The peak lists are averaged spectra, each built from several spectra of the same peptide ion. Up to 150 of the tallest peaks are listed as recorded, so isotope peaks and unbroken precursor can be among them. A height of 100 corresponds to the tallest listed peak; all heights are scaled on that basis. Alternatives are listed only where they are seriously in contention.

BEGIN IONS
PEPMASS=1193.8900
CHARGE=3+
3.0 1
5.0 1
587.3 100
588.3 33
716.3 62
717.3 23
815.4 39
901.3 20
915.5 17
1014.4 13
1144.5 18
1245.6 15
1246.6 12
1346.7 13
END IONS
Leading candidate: LETEEAEVIASIDDADSSEGATTTTEVVEPSEVR
Estimated probability: 0.60
Fragment matches:
y5: 587.3
y5 isotope: 588.3
y6: 716.3
y6 isotope: 717.3
y7: 815.4
b8: 901.3
b9: 1014.4
y10: 1144.5
y11: 1245.6
y11 isotope: 1246.6
y12: 1346.7

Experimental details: The biological material was derived from Zea mays. The spectra were recorded with HCD fragmentation. Fragment tolerance: 0.5 m/z.